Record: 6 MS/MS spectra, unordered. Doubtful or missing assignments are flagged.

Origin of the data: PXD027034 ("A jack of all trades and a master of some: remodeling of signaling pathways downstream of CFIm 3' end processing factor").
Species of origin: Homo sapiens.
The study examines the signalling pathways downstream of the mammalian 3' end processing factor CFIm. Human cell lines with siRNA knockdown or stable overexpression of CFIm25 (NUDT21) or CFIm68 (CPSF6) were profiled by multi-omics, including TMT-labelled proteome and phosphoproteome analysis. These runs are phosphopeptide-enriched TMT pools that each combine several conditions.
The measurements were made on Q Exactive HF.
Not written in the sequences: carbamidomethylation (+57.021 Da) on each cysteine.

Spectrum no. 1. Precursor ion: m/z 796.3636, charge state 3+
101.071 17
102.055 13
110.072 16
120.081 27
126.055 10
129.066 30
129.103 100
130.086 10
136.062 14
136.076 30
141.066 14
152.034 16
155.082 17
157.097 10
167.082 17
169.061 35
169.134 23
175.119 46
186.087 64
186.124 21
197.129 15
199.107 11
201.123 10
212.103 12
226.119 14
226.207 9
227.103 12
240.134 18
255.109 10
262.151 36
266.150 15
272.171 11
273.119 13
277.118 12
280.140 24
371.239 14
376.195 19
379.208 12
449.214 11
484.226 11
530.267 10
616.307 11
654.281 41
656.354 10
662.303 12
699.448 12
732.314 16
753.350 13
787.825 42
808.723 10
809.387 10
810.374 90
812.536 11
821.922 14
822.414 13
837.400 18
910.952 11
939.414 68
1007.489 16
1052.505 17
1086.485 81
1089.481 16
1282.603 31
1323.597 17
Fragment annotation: no assignments
Peptide call: no peptide assigned

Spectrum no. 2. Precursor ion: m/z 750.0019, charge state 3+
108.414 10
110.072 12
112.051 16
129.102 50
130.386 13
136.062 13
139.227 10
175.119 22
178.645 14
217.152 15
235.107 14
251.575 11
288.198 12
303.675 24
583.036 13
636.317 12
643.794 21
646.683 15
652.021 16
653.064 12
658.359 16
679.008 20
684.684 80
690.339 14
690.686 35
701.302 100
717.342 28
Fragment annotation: no assignments
Peptide call: no confident match

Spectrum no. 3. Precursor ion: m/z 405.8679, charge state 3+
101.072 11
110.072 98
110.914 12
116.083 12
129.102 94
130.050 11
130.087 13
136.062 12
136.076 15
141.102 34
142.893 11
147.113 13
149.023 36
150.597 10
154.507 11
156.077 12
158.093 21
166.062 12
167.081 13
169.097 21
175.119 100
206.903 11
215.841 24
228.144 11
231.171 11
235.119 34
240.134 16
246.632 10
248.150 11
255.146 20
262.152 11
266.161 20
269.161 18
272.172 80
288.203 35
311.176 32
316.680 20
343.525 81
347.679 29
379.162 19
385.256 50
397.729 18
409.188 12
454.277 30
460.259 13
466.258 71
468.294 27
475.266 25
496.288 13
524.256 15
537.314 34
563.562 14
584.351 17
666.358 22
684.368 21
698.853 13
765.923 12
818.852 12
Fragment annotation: 175.119: y1, 272.172: y2, 385.256: y3, 524.256: y8++, 169.097: b2, 158.093: y1-NH3, 255.146: y2-NH3, 468.294: y4-H3PO4, 684.368: y6-H3PO4, 475.266: y8-H3PO4++, 141.102: a2, 110.072: imm. H
Peptide call: APHKEST(+79.97)LPR [0.60] / APHKES(+79.97)TLPR [0.40]
Localization is not certain.
From protein: MICOS complex subunit MIC25 (CHCHD6, Q9BRQ6)

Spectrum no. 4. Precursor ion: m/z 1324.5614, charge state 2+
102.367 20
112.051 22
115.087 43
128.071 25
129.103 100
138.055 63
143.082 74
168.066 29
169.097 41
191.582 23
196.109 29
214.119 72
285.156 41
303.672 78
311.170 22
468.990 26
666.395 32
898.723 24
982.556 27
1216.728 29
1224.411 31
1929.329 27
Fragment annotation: no assignments
Peptide call: unknown

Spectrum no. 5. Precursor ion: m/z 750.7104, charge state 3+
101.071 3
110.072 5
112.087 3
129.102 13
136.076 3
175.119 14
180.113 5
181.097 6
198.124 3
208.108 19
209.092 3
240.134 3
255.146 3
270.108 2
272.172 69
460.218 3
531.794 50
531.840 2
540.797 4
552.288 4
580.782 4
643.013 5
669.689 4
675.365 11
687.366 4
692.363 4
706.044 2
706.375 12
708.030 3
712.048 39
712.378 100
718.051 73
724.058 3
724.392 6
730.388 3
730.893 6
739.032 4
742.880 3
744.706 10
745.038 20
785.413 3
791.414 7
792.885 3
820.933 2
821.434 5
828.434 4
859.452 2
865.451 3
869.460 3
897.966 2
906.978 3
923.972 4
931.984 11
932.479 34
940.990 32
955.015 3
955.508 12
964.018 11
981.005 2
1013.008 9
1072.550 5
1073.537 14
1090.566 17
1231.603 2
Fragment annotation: no assignments
Peptide call: unassigned

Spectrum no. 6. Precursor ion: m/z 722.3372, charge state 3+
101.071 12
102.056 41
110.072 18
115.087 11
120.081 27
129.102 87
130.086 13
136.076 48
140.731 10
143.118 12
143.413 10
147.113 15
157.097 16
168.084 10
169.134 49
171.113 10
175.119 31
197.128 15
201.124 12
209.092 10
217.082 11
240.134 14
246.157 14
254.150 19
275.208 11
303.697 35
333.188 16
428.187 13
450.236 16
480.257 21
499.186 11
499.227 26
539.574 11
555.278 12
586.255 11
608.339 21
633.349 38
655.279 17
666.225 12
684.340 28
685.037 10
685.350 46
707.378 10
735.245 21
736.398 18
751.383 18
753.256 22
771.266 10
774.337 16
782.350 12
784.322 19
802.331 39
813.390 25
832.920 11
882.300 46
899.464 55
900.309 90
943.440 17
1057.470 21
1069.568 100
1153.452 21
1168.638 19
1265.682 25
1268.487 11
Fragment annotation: 147.113: y1, 275.208: y2, 608.339: y5, 736.398: y6, 899.464: y7, 450.236: y7++, 1069.568: y9, 1168.638: y10, 1265.682: y11, 633.349: y11++, 771.266: b7, 900.309: b8, 499.186: b9++, 1153.452: b11, 129.102: y1-H2O, 130.086: y1-NH3, 428.187: b4-H3PO4, 499.227: b5-H3PO4, 586.255: b6-H3PO4, 666.225: b6-H2O, 753.256: b7-H2O, 802.331: b8-H3PO4, 882.300: b8-H2O, 143.118: internal GI-CO, 157.097: internal VG, 169.134: internal PV-CO, 171.113: internal GI, 197.128: internal PV, 217.082: internal SE, 254.150: internal PVG, 101.071: imm. Q, 102.056: imm. E, 120.081: imm. F, 136.076: imm. Y
Peptide call: RSDS(+79.97)ASSEPVGIYQGFEKK [0.55] / RS(+79.97)DSASSEPVGIYQGFEKK [0.40]
Localization is not certain.
From protein: Protein kinase C delta type (PRKCD, Q05655)